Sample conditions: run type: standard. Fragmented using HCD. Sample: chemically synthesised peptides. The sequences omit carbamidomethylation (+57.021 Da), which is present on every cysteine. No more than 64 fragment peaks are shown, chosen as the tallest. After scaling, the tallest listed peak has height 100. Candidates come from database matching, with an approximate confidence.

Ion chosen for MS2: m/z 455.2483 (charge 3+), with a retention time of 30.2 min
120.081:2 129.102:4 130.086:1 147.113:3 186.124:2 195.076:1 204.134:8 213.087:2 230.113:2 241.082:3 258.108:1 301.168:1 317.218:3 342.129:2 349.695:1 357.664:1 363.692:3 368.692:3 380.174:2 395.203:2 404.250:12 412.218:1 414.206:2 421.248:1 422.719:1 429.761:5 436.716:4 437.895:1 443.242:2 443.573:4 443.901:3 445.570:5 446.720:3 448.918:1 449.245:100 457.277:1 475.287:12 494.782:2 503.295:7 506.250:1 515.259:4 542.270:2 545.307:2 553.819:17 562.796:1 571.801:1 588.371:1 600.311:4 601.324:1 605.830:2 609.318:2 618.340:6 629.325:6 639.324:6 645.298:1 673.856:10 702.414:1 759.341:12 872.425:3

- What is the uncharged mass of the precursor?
  Subtract 1.00728 from the m/z and multiply the result by 3: 1362.723 Da.

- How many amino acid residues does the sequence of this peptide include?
  The peptide is 12 residues long.

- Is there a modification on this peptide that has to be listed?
  None to report.

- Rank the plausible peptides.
  QETFRNLASIGK
Match confidence: 99%
Runners-up: none close

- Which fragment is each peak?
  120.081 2 imm. F
129.102 4 y1-H2O
130.086 1 y1-NH3
147.113 3 y1
186.124 2 y2-H2O
195.076 1 n/a
204.134 8 y2
213.087 2 n/a
230.113 2 a2
241.082 3 b2-NH3
258.108 1 b2
301.168 1 n/a
317.218 3 y3
342.129 2 b3-NH3
349.695 1 n/a
357.664 1 n/a
363.692 3 n/a
368.692 3 n/a
380.174 2 b6-NH3^2
395.203 2 n/a
404.250 12 y4
412.218 1 n/a
414.206 2 n/a
421.248 1 y8-NH3^2
422.719 1 n/a
429.761 5 y8^2
436.716 4 b7-NH3^2
437.895 1 n/a
443.242 2 n/a
443.573 4 n/a
443.901 3 n/a
445.570 5 n/a
446.720 3 n/a
448.918 1 n/a
449.245 100 precursor-H2O^3
457.277 1 y5-H2O
475.287 12 y5
494.782 2 y9-NH3^2
503.295 7 y9^2
506.250 1 n/a
515.259 4 b9-H2O^2
542.270 2 n/a
545.307 2 y10-NH3^2
553.819 17 y10^2
562.796 1 n/a
571.801 1 b10-H2O^2
588.371 1 y6
600.311 4 b11-H2O^2
601.324 1 n/a
605.830 2 n/a
609.318 2 b11^2
618.340 6 y11^2
629.325 6 n/a
639.324 6 n/a
645.298 1 b5-NH3
673.856 10 n/a
702.414 1 y7
759.341 12 b6-NH3
872.425 3 b7-NH3

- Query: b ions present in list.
  b2 and b11.

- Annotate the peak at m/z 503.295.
  The peak at m/z 503.295 comes from y9^2, that is, the last 9 residues (FRNLASIGK), charge 2+.

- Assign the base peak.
  mz=449.245; ion=precursor-H2O^3; description=the whole peptide after loss of water

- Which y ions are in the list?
  y1, y2, y3, y4, y5, y6, y7, y8, y9, y10 and y11.